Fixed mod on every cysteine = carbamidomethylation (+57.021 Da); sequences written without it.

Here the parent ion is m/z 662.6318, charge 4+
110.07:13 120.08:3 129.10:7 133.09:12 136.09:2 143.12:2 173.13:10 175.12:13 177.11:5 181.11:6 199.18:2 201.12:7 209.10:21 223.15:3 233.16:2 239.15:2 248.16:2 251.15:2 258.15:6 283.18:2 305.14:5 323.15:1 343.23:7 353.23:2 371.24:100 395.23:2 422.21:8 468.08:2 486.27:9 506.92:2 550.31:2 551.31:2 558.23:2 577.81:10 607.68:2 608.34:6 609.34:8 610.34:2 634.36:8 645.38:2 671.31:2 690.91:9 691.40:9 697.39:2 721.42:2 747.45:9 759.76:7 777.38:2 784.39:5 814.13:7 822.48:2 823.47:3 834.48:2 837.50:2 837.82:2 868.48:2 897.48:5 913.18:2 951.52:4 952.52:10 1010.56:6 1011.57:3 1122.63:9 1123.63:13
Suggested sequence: HANVKIFSEKLLLLLNRGDDPVR, 99%
PTMs: none
Chemical formula: C119H199N35O33
Calculated monoisotopic mass: 2646.4970 Da
Precursor mass error: +0.4 ppm
Explained intensity: 59%
Cleavages seen: 11 of 22
Protein match: NCK-interacting protein with SH3 domain (NCKIPSD, Q9NZQ3)
Taxon: Homo sapiens
Order not shown by the fragments: H1-A2, I6-K10, L14-D19, P21-V22
Assigned peaks:
110.07 13 imm. H
120.08 3 imm. F
129.10 7 unassigned
133.09 12 unassigned
136.09 2 unassigned
143.12 2 unassigned
173.13 10 unassigned
175.12 13 y1
177.11 5 unassigned
181.11 6 a2
199.18 2 unassigned
201.12 7 unassigned
209.10 21 b2
223.15 3 unassigned
233.16 2 unassigned
239.15 2 unassigned
248.16 2 unassigned
251.15 2 unassigned
258.15 6 int(EK)
283.18 2 unassigned
305.14 5 b3-H2O
323.15 1 b3
343.23 7 unassigned
353.23 2 y3-H2O
371.24 100 y3
395.23 2 unassigned
422.21 8 b4
468.08 2 unassigned
486.27 9 y4
506.92 2 unassigned
550.31 2 b5
551.31 2 unassigned
558.23 2 unassigned
577.81 10 b10^2
607.68 2 unassigned
608.34 6 unassigned
609.34 8 unassigned
610.34 2 unassigned
634.36 8 b11^2
645.38 2 b6-H2O
671.31 2 unassigned
690.91 9 b12^2
691.40 9 b12^2 13C
697.39 2 unassigned
721.42 2 b19^3
747.45 9 b13^2
759.76 7 b20^3
777.38 2 unassigned
784.39 5 unassigned
814.13 7 unassigned
822.48 2 unassigned
823.47 3 unassigned
834.48 2 unassigned
837.50 2 unassigned
837.82 2 unassigned
868.48 2 unassigned
897.48 5 unassigned
913.18 2 unassigned
951.52 4 unassigned
952.52 10 unassigned
1010.56 6 unassigned
1011.57 3 unassigned
1122.63 9 unassigned
1123.63 13 unassigned

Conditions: The analysed material came from Homo sapiens. The proteins underwent trypsin digestion. Fragmentation was done with HCD.